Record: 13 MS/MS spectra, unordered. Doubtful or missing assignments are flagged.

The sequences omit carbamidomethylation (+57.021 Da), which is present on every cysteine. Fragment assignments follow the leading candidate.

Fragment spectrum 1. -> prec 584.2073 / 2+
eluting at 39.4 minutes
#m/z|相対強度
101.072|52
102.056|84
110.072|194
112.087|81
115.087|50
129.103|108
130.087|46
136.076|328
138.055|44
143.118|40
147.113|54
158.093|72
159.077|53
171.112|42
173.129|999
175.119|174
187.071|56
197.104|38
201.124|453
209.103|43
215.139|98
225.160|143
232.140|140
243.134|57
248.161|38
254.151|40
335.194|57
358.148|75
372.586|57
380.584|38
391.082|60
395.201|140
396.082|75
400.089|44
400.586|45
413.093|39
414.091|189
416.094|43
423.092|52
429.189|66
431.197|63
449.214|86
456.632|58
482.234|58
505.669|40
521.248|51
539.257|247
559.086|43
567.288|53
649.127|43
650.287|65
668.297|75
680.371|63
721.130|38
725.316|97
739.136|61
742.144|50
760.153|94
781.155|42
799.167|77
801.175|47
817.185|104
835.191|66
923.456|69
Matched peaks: nothing assigned
Possible peptides: unidentified

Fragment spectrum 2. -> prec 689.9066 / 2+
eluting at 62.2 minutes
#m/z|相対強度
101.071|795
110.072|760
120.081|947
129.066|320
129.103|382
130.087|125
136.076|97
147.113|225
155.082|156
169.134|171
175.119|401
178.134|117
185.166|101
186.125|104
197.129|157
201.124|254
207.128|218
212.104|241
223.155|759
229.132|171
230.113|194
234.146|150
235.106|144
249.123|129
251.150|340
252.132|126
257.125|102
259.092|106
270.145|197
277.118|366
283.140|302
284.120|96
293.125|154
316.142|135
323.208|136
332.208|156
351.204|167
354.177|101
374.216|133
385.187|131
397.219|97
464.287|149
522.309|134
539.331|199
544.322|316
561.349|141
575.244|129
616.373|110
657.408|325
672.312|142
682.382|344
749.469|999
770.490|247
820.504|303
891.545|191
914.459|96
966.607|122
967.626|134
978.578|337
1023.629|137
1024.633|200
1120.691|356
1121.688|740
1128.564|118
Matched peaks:
749.469	y7
175.119	y1
978.578	y10
820.504	y8
539.331	y5
270.145	b3-H2O
891.545	y9
522.309	y5-NH3
Possible peptides:
- VSTLSAAPLPPGLR (prob. 0.90)
Molecular formula: C62H107N17O18
Intensity explained: 17%
Bonds covered: 6 of 13

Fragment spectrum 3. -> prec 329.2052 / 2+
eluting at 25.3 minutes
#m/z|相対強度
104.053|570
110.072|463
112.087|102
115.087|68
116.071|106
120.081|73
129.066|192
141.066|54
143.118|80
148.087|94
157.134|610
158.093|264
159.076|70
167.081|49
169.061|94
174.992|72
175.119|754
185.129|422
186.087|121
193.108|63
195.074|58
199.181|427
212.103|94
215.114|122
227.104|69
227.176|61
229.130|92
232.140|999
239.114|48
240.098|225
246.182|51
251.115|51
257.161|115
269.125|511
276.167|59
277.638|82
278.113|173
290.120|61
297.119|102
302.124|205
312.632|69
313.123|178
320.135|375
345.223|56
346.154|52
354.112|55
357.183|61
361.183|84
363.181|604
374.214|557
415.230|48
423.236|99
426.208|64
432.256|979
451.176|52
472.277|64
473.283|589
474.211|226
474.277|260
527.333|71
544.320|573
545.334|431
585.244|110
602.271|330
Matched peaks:
175.119	y1
157.134	a2
473.283	y5
544.320	y6
374.214	y4
185.129	b2
158.093	y1-NH3
112.087	imm. R-NH3
229.130	y2-NH3
Possible peptides:
- IAVGAAR (prob. 0.75)

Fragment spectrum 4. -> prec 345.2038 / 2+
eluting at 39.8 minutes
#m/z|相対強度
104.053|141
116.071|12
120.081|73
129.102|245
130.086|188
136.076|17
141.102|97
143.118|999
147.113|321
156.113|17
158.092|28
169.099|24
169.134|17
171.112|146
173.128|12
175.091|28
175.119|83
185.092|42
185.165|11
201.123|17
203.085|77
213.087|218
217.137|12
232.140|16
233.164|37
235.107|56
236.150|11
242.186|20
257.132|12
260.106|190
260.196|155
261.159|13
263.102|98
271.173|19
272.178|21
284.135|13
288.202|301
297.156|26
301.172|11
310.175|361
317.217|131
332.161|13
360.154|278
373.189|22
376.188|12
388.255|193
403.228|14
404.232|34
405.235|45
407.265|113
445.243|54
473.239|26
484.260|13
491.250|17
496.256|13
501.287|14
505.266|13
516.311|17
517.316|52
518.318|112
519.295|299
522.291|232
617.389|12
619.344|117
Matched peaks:
143.118	a2
147.113	y1
519.295	y5
129.102	y1-H2O
388.255	y4
260.106	MAG internal
130.086	y1-NH3
260.196	y2
171.112	b2
104.053	imm. M
317.217	y3
203.085	MA internal
175.091	MA-CO internal
373.189	b4
242.186	y2-H2O
Possible peptides:
- GLMAGLK (prob. 0.90)
Molecular formula: C30H56N8O8S
Intensity explained: 52%
Bonds covered: 5 of 6

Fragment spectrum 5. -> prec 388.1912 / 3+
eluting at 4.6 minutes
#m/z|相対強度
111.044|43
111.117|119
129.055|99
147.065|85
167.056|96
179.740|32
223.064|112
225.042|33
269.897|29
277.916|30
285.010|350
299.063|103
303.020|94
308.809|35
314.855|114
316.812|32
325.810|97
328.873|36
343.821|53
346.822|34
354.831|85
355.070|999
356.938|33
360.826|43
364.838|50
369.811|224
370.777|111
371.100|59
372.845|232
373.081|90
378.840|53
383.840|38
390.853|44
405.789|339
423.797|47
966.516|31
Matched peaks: nothing assigned
Possible peptides: no confident match

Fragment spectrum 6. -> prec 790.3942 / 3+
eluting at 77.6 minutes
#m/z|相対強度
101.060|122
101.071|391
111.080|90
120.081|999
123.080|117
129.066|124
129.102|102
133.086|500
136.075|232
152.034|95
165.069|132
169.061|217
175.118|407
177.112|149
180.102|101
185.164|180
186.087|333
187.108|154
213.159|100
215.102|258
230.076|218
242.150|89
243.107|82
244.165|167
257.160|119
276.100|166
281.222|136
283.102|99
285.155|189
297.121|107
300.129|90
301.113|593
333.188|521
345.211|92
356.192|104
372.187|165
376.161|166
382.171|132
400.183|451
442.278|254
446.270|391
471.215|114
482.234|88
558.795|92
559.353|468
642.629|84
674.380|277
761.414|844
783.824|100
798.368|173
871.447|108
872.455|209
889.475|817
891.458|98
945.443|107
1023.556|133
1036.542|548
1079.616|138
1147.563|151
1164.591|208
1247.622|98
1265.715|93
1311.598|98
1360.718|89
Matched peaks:
120.081	imm. F
761.414	y7
889.475	y8
301.113	DGGA internal
1036.542	y9
333.188	y3
559.353	y5
400.183	b5
175.118	y1
101.071	imm. Q
446.270	y4
186.087	AN internal
674.380	y6
215.102	b2
230.076	DGG internal
872.455	y8-NH3
1164.591	y10
285.155	VAN internal
798.368	b9
376.161	NNF internal
276.100	M(ox)Q internal
372.187	a5
187.108	a2
1147.563	y10-NH3
382.171	b5-H2O
129.066	GA internal
945.443	b10
356.192	AVAN internal
300.129	ANN internal
242.150	AVA internal
1360.718	y12-CH4SO
Possible peptides:
- VDGGAVANNFLM(ox)QFQSDILGTR (prob. 0.99)
Molecular formula: C102H161N29O34S
Intensity explained: 69%
Bonds covered: 13 of 21

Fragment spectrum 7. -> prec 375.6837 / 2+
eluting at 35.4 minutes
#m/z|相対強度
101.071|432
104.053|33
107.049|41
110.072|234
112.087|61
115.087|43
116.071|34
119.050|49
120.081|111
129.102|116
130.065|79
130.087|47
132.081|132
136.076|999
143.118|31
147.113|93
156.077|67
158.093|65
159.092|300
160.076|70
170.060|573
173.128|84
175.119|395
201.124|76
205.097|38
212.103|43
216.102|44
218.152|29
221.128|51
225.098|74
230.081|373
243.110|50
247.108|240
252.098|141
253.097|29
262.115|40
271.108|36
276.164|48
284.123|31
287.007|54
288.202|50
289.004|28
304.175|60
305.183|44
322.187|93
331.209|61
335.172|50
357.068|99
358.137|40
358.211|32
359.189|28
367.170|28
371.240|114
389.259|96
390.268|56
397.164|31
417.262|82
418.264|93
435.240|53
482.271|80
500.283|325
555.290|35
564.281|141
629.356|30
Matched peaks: nothing assigned
Possible peptides: unknown

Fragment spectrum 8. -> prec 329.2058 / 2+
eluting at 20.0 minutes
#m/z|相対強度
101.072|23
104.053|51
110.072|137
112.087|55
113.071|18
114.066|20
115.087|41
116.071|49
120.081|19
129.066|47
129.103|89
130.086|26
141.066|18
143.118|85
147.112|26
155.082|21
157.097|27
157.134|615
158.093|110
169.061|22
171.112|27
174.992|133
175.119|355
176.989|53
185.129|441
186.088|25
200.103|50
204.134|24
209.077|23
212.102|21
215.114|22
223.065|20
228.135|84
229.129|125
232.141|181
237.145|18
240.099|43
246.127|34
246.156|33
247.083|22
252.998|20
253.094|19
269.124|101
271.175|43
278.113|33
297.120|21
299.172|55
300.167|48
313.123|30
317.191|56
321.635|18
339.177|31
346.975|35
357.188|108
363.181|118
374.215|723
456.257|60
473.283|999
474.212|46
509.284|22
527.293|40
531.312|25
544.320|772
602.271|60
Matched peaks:
473.283	y5
544.320	y6
374.215	y4
157.134	a2
185.129	b2
175.119	y1
229.129	y2-NH3
158.093	y1-NH3
357.188	y4-NH3
129.103	VG-CO internal
143.118	AV-CO internal
228.135	AVG internal
456.257	y5-NH3
317.191	y3
112.087	imm. R-NH3
299.172	AVGA internal
200.103	GAA internal
300.167	y3-NH3
129.066	GA internal
527.293	y6-NH3
246.156	y2
171.112	AV internal
157.097	VG internal
101.072	GA-CO internal
237.145	y5 2+
Possible peptides:
- IAVGAAR (prob. 0.95)
Molecular formula: C28H52N10O8
Intensity explained: 75%
Bonds covered: 6 of 6

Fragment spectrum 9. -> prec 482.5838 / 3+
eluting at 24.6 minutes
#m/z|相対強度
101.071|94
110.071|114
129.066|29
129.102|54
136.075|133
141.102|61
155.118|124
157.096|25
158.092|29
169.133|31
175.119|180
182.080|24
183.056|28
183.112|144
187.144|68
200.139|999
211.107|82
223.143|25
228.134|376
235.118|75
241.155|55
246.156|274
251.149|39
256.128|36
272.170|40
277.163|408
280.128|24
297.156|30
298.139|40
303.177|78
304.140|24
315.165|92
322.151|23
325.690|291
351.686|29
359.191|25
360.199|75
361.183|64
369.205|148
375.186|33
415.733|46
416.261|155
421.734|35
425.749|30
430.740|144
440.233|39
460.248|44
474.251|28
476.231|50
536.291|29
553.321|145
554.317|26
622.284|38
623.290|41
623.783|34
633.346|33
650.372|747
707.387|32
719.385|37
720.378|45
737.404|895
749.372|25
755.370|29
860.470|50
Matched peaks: nothing assigned
Possible peptides: no peptide assigned

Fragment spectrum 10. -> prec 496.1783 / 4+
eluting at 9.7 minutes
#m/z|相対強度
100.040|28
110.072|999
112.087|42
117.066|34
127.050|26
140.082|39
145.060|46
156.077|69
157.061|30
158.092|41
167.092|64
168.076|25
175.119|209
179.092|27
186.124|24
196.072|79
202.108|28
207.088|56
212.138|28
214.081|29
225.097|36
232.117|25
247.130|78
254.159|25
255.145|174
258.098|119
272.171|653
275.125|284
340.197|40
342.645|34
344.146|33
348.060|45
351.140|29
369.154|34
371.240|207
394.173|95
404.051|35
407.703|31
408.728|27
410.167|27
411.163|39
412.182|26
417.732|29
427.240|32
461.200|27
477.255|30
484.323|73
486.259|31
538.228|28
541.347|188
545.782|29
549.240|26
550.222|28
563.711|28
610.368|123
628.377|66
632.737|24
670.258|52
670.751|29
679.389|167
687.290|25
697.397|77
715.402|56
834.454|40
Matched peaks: nothing assigned
Possible peptides: unknown

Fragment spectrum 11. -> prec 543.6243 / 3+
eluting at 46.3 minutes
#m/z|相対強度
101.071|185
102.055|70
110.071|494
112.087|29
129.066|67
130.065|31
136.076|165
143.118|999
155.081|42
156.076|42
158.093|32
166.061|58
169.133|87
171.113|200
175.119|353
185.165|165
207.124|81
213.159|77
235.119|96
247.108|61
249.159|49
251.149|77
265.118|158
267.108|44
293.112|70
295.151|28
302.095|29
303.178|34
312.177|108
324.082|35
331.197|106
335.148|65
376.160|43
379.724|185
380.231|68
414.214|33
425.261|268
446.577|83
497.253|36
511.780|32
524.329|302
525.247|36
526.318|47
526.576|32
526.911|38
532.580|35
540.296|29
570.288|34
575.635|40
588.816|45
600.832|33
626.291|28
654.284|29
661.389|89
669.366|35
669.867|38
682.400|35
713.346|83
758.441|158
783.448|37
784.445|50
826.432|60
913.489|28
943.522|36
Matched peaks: nothing assigned
Possible peptides: unknown

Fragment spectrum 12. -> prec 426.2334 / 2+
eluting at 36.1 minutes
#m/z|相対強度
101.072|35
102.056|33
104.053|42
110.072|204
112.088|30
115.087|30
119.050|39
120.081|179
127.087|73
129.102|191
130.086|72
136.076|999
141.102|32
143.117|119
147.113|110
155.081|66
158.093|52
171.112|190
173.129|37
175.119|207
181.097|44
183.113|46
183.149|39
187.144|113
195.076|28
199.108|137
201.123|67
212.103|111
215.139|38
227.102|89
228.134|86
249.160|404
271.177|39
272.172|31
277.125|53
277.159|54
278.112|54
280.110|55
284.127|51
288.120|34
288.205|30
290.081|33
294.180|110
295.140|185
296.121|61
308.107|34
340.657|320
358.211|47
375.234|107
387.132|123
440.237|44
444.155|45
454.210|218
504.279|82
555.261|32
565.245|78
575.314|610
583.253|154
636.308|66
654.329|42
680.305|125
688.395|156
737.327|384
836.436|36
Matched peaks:
136.076	imm. Y
575.314	y5
249.160	a2
175.119	y1
688.395	y6
375.234	y3
504.279	y4
277.159	b2
158.093	y1-NH3
358.211	y3-NH3
271.177	y2-NH3
288.120	AES internal
102.056	imm. E
112.088	imm. R-NH3
288.205	y2
Possible peptides:
- YLAESIR (prob. 0.95)
Molecular formula: C38H62N10O12
Intensity explained: 39%
Bonds covered: 6 of 6

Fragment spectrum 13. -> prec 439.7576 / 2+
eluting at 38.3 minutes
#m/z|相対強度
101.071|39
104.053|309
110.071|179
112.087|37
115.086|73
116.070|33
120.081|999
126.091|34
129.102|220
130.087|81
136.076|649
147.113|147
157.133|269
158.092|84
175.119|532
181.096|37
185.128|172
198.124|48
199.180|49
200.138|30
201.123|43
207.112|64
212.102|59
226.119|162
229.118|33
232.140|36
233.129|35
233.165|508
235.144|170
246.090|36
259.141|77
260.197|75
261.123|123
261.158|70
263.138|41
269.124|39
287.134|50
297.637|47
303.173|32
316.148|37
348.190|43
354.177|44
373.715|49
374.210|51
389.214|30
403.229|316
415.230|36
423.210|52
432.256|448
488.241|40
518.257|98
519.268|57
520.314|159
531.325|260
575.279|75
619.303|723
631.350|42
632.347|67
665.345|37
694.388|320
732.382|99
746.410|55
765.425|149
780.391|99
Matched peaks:
136.076	imm. Y
175.119	y1
432.256	y4
694.388	y6
157.133	a2
531.325	y5
185.128	b2
765.425	y7
158.092	y1-NH3
259.141	y2-NH3
374.210	y7-H2O 2+
348.190	b3
112.087	imm. R-NH3
415.230	y4-NH3
Possible peptides:
- LAYVGVTR (prob. 0.90)
Molecular formula: C40H67N11O11
Intensity explained: 34%
Bonds covered: 5 of 7

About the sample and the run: Digestion: trypsin. Instrument = Q Exactive HF; fragmentation = HCD.